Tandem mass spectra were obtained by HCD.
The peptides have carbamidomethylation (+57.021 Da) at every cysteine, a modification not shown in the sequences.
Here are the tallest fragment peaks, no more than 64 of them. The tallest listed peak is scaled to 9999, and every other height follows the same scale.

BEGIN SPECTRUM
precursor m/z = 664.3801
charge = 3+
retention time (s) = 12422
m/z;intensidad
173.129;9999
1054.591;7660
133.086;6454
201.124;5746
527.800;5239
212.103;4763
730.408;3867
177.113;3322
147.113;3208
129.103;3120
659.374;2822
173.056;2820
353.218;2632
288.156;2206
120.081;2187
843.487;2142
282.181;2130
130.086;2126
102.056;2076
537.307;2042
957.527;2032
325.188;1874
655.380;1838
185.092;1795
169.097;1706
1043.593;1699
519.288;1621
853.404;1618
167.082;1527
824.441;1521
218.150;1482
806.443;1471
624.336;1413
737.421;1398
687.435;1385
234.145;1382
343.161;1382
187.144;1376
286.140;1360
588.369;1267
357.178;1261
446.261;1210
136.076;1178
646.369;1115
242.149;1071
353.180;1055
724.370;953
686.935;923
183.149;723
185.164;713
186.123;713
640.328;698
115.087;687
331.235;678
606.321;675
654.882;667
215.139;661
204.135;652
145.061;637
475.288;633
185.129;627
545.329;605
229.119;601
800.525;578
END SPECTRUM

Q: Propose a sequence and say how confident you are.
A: SLSPSPALALPNLANVDLAK (0.99)

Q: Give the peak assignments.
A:
- y1, 147.113
- y2, 218.150
- y3, 331.235
- y4, 446.261
- y5, 545.329
- y6, 659.374
- y7, 730.408
- y8, 843.487
- y10, 1054.591
- y10++, 527.800
- b2, 201.124
- b3, 288.156
- b7, 640.328
- y1-H2O, 129.103
- y1-NH3, 130.086
- y10-NH3++, 519.288
- b9-H2O, 806.443
- a2, 173.129
- internal SP-H2O, 167.082
- internal PA, 169.097
- internal SP, 185.092
- internal AL, 185.129
- internal PN, 212.103
- internal DL, 229.119
- internal PAL, 282.181
- internal LPN, 325.188
- internal PSPA, 353.180
- internal PALA, 353.218
- internal PSPALA, 537.307